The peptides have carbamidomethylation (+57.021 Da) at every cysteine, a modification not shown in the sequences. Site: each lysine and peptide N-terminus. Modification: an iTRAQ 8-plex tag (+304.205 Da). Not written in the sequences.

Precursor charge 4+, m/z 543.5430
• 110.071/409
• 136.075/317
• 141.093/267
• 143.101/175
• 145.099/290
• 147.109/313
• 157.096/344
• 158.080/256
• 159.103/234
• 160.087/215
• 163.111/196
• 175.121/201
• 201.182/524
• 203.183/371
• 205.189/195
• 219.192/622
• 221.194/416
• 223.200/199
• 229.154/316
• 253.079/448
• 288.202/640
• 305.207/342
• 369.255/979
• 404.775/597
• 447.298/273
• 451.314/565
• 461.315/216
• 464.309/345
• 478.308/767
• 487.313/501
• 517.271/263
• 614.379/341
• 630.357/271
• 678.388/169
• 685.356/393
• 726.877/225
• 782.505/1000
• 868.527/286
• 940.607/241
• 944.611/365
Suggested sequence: KGVMDDDTALNDIR
How sure: secure
Modified residues: only the fixed ones
Molecular formula: C77[13C]14H155N25[15N]2O31S
Calculated monoisotopic mass: 2170.1513 Da
Mass error: -3.9 ppm
Explained intensity: 22%
Termini: one end was not made by the enzyme
Residues the ladder does not order: G2-V3, M4-D7, T8-A9, N11-D12
Peaks accounted for: 175.12 y1 +R; 288.20 y2 +I; 517.27 y4 +ND; 630.36 y5 +L; 369.26 b1++ +K; 447.30 b3++ +GV; 685.36 b7++; 726.88 b8-H2O++

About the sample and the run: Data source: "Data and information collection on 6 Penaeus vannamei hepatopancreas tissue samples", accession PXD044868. Sample source (organism): Penaeus vannamei. The proteins underwent trypsin digestion. The instrument in this experiment was Q Exactive HF.